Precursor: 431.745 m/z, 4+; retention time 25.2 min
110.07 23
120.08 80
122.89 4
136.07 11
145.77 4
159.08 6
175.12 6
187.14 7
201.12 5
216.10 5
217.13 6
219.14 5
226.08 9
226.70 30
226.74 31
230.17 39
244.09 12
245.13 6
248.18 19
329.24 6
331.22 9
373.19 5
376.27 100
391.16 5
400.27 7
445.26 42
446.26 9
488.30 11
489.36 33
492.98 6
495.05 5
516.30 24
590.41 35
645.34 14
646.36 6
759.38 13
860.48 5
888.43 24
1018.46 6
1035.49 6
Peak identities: 376.27 [y1 +K(+229.16)]; 489.36 [y2 +I]; 590.41 [y3 +T]; 331.22 [b1 +(+229.16)-T]; 445.26 [b2 +N]; 516.30 [b3 +A]; 645.34 [b4 +E]; 759.38 [b5 +N]; 888.43 [b6 +E]; 1035.49 [b7 +F]; 1018.46 [b7-NH3]; 488.30 [a3]; 201.12 [internal VT]; 216.10 [internal EN-CO]; 226.08 [internal EN-H2O]; 244.09 [internal EN]; 391.16 [internal NEF]; 120.08 [F immonium]; 230.17 [tag ion]; 446.26 [b2 M+1]
Putative peptide: (+229.16)-TNAENEFVTIK(+229.16) (confidence 99%)
Modifications: a TMT 6/10/11-plex tag on the N-terminus and a TMT 6/10/11-plex tag on K11
Formula: C71[13C]8H128N16[15N]2O24
Order not shown by the fragments: none

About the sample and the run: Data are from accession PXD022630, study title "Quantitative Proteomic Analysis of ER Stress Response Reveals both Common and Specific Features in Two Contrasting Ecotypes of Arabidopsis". Origin (species): Arabidopsis thaliana. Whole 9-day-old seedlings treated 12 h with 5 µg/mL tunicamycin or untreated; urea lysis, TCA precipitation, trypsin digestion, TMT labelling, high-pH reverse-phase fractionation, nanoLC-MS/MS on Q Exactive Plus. Experimental condition: material: whole seedlings. Proteins were digested with trypsin. The method of fragmentation was HCD.